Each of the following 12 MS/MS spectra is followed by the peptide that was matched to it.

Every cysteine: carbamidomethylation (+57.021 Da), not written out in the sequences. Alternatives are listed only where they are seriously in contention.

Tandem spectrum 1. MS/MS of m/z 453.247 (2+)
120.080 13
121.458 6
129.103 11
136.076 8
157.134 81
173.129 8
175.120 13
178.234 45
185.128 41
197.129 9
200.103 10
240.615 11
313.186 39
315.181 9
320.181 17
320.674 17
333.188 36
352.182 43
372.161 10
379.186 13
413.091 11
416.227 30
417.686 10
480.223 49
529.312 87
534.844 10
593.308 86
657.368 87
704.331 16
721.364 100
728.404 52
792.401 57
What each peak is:
ion	m/z
y1	175.120
y3	333.188
y4	480.223
y4^2	240.615
y5	593.308
y6	721.364
y7	792.401
b2	185.128
b3	313.186
y3-H2O	315.181
y4-CH4SO	416.227
y5-CH4SO	529.312
y6-CH4SO	657.368
y6-NH3	704.331
y6-H2O^2	352.182
y7-CH4SO	728.404
a2	157.134
internal-AQ	200.103
Candidate peptides:
#1 LAQLM(+15.99)SAR (99%)
Modifications: oxidation on M5 | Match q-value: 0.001 | Residues the ladder does not order: S6-A7

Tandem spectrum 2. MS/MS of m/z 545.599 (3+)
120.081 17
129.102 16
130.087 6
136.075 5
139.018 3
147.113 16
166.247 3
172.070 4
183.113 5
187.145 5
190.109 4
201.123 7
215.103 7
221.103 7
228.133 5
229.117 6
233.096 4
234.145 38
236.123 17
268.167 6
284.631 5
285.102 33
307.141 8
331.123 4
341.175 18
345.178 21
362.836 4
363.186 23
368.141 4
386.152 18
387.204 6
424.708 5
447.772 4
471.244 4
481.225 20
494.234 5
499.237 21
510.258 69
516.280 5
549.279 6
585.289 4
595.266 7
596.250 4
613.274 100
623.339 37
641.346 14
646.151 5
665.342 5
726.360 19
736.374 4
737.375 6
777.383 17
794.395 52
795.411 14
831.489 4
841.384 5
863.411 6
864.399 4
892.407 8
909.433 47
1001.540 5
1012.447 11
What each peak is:
ion	m/z
y1	147.113
y2	234.145
y3	363.186
y4	510.258
y5	623.339
y6	737.375
y7	794.395
y8	909.433
b2	285.102
b3	386.152
b4	499.237
b5	613.274
b5^2	307.141
b6	726.360
b7	841.384
b9	1012.447
y1-H2O	129.102
y1-NH3	130.087
y3-H2O	345.178
y7-NH3	777.383
y8-NH3	892.407
b2-CH4SO	221.103
b3-H2O	368.141
b4-H2O	481.225
b5-CH4SO	549.279
b5-H2O	595.266
b5-NH3	596.250
internal-GN	172.070
internal-LD-CO	201.123
internal-IN	228.133
internal-LD	229.117
imm F	120.081
Candidate peptides:
#1 M(+15.99)HTINLDGNLFESK (99%)
Modifications: oxidation on M1 | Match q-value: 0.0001 | Residues the ladder does not order: M1-H2

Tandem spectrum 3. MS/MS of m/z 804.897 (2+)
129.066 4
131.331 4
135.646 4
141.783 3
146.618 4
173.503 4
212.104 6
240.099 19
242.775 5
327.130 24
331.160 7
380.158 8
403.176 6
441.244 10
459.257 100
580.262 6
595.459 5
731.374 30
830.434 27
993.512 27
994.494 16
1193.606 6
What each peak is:
ion	m/z
y5	459.257
y8	731.374
y9	830.434
y10	993.512
y12	1193.606
y5-H2O	441.244
b2-H2O	240.099
b3-H2O	327.130
Candidate peptides:
#1 EQSASLYVSGQPGTGK (90%)
Modifications: none | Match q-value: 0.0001 | Residues the ladder does not order: E1-A4, S5-L6, S9-Q11, P12-K16

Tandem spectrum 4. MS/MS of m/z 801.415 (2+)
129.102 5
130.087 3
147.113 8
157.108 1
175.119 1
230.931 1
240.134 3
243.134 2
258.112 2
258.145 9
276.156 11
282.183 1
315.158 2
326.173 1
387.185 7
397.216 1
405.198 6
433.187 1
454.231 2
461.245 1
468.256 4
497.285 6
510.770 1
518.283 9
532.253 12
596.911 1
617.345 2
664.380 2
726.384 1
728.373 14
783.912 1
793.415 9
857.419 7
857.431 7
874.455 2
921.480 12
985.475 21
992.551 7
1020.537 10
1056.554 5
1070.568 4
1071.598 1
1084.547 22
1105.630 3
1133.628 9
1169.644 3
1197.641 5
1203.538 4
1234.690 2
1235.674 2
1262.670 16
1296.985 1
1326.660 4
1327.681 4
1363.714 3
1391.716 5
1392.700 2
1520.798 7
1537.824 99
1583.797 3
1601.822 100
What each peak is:
ion	m/z
y1	147.113
y2	276.156
y3	405.198
y4	518.283
y5	617.345
y7	874.455
y9	1070.568
y10	1169.644
b3	433.187
b4	532.253
b6	728.373
b7	857.419
b8	985.475
b9	1084.547
b10	1197.641
b11	1326.660
y1-H2O	129.102
y1-NH3	130.087
y2-H2O	258.145
y3-H2O	387.185
y7-NH3	857.431
b4-CH4SO	468.256
b6-CH4SO	664.380
b7-CH4SO	793.415
b8-CH4SO	921.480
b10-CH4SO	1133.628
b11-CH4SO	1262.670
b12-CH4SO	1391.716
a9	1056.554
prec	1601.822
internal-EVP	326.173
internal-PVEQ	454.231
Candidate peptides:
#1 RM(+15.99)EVPVEQVLEEK (99%)
Modifications: oxidation on M2 | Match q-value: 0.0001 | Residues the ladder does not order: R1-E3, P5-V6

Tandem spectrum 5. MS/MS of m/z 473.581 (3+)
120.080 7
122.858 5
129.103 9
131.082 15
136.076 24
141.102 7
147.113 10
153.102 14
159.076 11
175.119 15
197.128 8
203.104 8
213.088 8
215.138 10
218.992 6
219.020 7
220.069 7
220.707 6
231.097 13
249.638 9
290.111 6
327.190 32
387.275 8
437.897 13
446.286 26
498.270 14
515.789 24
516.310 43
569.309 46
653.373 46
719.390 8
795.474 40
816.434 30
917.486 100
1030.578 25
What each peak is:
ion	m/z
y1	175.119
y3	387.275
y4	516.310
y5	653.373
y5^2	327.190
y6	816.434
y7	917.486
y8	1030.578
y8^2	515.789
b2	159.076
a2	131.082
internal-IT-H2O	197.128
internal-TE-CO	203.104
internal-TE-H2O	213.088
internal-IT	215.138
internal-TE	231.097
imm Y	136.076
Candidate peptides:
#1 ASTEITYHEIVR (99%)
Modifications: none | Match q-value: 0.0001 | Residues the ladder does not order: A1-S2, T3-E4, I10-V11

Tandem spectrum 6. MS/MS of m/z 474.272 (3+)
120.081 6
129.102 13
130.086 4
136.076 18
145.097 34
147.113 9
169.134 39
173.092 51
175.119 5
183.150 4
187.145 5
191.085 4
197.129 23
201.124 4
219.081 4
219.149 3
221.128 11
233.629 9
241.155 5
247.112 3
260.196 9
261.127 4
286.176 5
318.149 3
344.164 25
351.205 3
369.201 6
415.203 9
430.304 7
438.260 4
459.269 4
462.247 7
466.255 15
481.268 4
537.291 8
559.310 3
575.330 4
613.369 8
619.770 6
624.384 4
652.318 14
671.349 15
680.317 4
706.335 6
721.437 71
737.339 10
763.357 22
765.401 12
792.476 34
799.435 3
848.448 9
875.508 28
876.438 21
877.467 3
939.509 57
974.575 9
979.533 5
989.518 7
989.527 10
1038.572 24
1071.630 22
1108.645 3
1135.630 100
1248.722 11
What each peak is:
ion	m/z
y1	147.113
y2	260.196
y3^2	187.145
y4	430.304
y6	624.384
y7	721.437
y8	792.476
y9	939.509
y10	1038.572
y11	1135.630
y12	1248.722
b2	173.092
b3	286.176
y1-H2O	129.102
y1-NH3	130.086
y9-CH4SO	875.508
y10-CH4SO	974.575
y11-CH4SO	1071.630
a2	145.097
internal-PV-CO	169.134
internal-M(+15.99)A-CO	191.085
internal-PV	197.129
internal-M(+15.99)A	219.081
internal-VM(+15.99)	247.112
internal-VM(+15.99)A	318.149
internal-PVM(+15.99)	344.164
internal-PVM(+15.99)A	415.203
internal-PGHGI	462.247
internal-PGHGII	575.330
Candidate peptides:
#1 TAIPVM(+15.99)APGHGIIK (99%)
Modifications: oxidation on M6 | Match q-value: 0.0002 | Residues the ladder does not order: T1-A2, G9-H10

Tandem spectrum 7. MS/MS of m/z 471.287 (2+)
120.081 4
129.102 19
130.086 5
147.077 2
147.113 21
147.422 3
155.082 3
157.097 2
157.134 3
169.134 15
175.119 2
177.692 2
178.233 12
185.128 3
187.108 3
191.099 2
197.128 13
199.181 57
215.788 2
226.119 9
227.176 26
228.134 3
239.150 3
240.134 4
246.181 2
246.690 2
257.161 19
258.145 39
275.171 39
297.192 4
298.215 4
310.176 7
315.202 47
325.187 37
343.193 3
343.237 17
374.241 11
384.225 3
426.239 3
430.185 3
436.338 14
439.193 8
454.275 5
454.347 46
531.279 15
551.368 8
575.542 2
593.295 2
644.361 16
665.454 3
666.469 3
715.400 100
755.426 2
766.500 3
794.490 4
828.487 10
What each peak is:
ion	m/z
y1	147.113
y3	315.202
y5	531.279
y6	644.361
y7	715.400
y8	828.487
b2	227.176
b3	298.215
y1-H2O	129.102
y1-NH3	130.086
y3-H2O	297.192
y4-H2O	426.239
a2	199.181
internal-LA-CO	157.134
internal-LA	185.128
Candidate peptides:
#1 LLALSEPAK (99%)
Modifications: none | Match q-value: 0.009 | Residues the ladder does not order: S5-E6, P7-A8

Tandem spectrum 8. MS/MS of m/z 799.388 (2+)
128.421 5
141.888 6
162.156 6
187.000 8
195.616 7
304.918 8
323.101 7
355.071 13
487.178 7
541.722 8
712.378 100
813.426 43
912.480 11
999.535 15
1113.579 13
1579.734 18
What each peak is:
ion	m/z
y6	712.378
y7	813.426
y8	912.480
y9	999.535
y10	1113.579
Candidate peptides:
#1 QNNQNSVTPPNQTR (90%)
Modifications: none | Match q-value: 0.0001 | Residues the ladder does not order: Q1-Q4, P9-R14

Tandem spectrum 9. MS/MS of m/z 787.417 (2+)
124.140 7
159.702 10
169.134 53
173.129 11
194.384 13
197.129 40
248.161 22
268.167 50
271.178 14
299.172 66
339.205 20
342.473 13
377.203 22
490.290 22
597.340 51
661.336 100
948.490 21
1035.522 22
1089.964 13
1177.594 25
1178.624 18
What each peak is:
ion	m/z
y6	661.336
y9	948.490
y10	1035.522
y12	1177.594
a2	173.129
internal-PVA	268.167
internal-PVAA	339.205
Candidate peptides:
#1 TVPVAASTSVPAQAM(+15.99)K (90%)
Modifications: oxidation on M15 | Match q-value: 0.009 | Residues the ladder does not order: T1-V4, T8-V10, P11-K16

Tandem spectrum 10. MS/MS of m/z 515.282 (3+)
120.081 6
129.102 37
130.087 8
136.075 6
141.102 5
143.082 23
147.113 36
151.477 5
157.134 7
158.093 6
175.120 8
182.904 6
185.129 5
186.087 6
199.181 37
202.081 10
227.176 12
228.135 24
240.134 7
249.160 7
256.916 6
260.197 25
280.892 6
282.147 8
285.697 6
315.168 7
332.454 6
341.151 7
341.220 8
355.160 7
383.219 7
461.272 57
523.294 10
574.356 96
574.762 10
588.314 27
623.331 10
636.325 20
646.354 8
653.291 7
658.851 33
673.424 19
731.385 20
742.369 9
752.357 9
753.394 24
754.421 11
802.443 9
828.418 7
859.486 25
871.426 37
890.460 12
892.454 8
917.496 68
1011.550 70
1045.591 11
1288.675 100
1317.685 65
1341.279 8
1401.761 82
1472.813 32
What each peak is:
ion	m/z
y1	147.113
y2	260.197
y4	461.272
y5	574.356
y6	673.424
y8	917.496
y9	1045.591
y9^2	523.294
y11	1288.675
y12	1401.761
b2	143.082
b7	742.369
y1-H2O	129.102
y1-NH3	130.087
y11-NH3^2	636.325
internal-AL-CO	157.134
internal-AL	185.129
internal-SN	202.081
internal-LN	228.135
internal-ISN	315.168
Candidate peptides:
#1 AALNEKDEVISNLK (99%)
Modifications: none | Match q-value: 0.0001 | Residues the ladder does not order: N4-E5, S11-N12

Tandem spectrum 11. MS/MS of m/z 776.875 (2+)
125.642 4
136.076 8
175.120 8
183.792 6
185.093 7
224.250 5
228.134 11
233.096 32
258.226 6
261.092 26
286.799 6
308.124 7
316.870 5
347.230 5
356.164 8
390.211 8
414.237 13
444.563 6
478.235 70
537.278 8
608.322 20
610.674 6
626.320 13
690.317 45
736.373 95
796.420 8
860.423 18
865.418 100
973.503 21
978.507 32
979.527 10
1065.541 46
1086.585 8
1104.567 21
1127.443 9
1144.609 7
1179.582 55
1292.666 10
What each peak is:
ion	m/z
y1	175.120
y3	390.211
y4	537.278
y5	608.322
y7	736.373
y8	865.418
y9	978.507
y10	1065.541
y11	1179.582
y12	1292.666
b2	261.092
b3-H2O	356.164
a2	233.096
internal-LN	228.134
Candidate peptides:
#1 EMLNSLEGAAFQSR (99%)
Modifications: none | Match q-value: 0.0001 | Residues the ladder does not order: E1-M2, G8-A9, Q12-S13

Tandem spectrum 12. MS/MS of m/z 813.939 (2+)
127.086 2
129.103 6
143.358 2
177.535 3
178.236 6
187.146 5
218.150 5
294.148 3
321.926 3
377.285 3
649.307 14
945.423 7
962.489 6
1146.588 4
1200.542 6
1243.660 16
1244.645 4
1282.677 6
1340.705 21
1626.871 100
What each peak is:
ion	m/z
y2	218.150
y9	962.489
y11	1146.588
y12	1243.660
y13	1340.705
y1-H2O	129.103
prec	1626.871
Candidate peptides:
#1 KTGPPAIEVTSAEQAK (90%)
Modifications: none | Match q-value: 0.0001 | Residues the ladder does not order: K1-G3, A6-I7, E8-Q14, A15-K16

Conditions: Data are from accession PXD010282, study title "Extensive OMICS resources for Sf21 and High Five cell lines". The study covers Spodoptera frugiperda and Trichoplusia ni. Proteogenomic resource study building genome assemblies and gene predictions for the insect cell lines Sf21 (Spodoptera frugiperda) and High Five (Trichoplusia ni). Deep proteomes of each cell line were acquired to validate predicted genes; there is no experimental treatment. The protein sample was treated with trypsin for digestion. Processing: isotope clusters collapsed and converted to charge 1; other peaks left as measured.